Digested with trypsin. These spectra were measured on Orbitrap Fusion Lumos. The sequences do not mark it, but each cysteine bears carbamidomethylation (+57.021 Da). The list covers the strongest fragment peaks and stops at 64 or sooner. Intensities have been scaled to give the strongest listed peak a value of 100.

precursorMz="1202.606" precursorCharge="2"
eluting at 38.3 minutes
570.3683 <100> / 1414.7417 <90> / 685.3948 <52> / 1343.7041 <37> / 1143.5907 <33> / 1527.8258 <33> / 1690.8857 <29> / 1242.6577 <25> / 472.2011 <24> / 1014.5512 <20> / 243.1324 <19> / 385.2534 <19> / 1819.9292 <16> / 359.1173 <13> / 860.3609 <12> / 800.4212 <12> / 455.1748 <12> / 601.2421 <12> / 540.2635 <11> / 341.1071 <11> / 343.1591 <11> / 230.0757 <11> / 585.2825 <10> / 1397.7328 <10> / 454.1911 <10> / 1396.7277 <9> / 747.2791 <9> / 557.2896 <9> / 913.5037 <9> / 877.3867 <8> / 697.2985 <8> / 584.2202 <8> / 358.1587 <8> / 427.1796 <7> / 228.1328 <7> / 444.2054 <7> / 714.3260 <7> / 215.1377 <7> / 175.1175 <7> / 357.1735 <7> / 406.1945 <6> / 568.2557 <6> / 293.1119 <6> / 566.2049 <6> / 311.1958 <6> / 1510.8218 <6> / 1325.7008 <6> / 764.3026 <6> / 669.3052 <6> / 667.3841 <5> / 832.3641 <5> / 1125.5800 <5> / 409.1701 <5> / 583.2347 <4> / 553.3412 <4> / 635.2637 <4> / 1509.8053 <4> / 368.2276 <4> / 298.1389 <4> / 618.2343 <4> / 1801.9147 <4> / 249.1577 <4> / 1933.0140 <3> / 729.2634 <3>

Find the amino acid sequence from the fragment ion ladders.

With a charge of 2+, the precursor at m/z 1202.606 amounts to 2403.197 Da as a neutral molecule.

From the C-terminus, the y series, with water plus one proton (19.018) as its origin:
y1 175.1175: +156.0997 = R
y3 385.2534: +210.1359 = a gap that fits L/I + P (order open)
y5 570.3683: +185.1149 = a gap that fits G + K (order open)
y6 685.3948: +115.0265 = a gap consistent with D
y7 800.4212: +115.0264 = D
y8 913.5037: +113.0825 = L/I
y9 1014.5512: +101.0475 = T
y10 1143.5907: +129.0395 = E
y11 1242.6577: +99.0670 = V
y12 1343.7041: +101.0464 = T
y13 1414.7417: +71.0376 = A
y14 1527.8258: +113.0841 = L/I
y15 1690.8857: +163.0599 = Y
y16 1819.9292: +129.0435 = E
y17 1933.0140: +113.0848 = L/I
Final y -> MH+: 471.19 = a gap of unknown composition

b ions, from the N-terminus, starting at a proton (1.007):
b2 243.1324: +242.1251 = a gap that fits E + L/I, or K + N (order open)
b3 358.1587: +115.0263 = D
b4 472.2011: +114.0424 = N
b5 585.2825: +113.0814 = L/I
b6 714.3260: +129.0435 = E
b7 877.3867: +163.0607 = Y

Reading, N- to C-terminus: <242.1251>DNLEYLATVETLD<115.0265><185.1149><210.1359>R (unresolved stretches are given as masses). Leu and Ile weigh the same, so both are written L.

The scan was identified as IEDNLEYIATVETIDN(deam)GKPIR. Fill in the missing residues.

242.1251 = IE (calculated 242.127)
115.0265 = N(deam) (calculated 115.027)
185.1149 = GK (calculated 185.116)
210.1359 = PI (calculated 210.137)
Total: 2403.217 Da calculated, 2403.197 Da from the precursor.

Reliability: almost certain
Annotation:
175.1175  y1
215.1377  a2
228.1328  int. NL
230.0757  int. DN
243.1324  b2
293.1119  int. EY
341.1071  int. EDN-H2O
343.1591  int. DNL
357.1735  int. NLE
358.1587  b3
359.1173  int. EDN
368.2276  y3-NH3
385.2534  y3
406.1945  int. LEY
444.2054  a4
454.1911  b4-H2O
455.1748  b4-NH3
472.2011  b4
553.3412  y5-NH3
557.2896  a5
568.2557  b5-NH3
570.3683  y5
585.2825  b5
685.3948  y6
697.2985  b6-NH3
714.3260  b6
800.4212  y7
860.3609  b7-NH3
877.3867  b7
913.5037  y8
1014.5512  y9
1125.5800  y10-H2O
1143.5907  y10
1242.6577  y11
1325.7008  y12-H2O
1343.7041  y12
1396.7277  y13-H2O
1397.7328  y13-H2O iso1
1414.7417  y13
1509.8053  y14-H2O
1527.8258  y14
1690.8857  y15
1801.9147  y16-H2O
1819.9292  y16
1933.0140  y17